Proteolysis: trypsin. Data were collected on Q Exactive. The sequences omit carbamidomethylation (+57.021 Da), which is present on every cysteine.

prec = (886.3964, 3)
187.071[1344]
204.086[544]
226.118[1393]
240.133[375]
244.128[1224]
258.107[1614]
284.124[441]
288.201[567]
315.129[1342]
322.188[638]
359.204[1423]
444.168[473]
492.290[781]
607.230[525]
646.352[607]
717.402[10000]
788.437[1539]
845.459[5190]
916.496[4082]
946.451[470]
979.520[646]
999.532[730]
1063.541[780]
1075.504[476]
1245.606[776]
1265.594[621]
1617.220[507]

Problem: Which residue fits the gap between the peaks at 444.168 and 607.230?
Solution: The gap amounts to 163.062; the matching residue is tyrosine (Y) at residue mass 163.063.

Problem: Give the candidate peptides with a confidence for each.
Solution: GEQEYSQQKEEEEM[Oxidation]AGAPQGLFR
Probability: 99%

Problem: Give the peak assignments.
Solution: 187.071 is b2 | 226.118 is int(PQ) | 258.107 is int(EQ) | 315.129 is b3 | 322.188 is y2 | 359.204 is y6++ | 444.168 is b4 | 492.290 is y4 | 607.230 is b5 | 717.402 is y6 | 788.437 is y7 | 845.459 is y8 | 916.496 is y9 | 999.532 is y10-CH4SO | 1063.541 is y10

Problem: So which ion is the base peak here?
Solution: What appears at m/z 717.402 is y6, namely the last 6 residues (PQGLFR), charge 1+.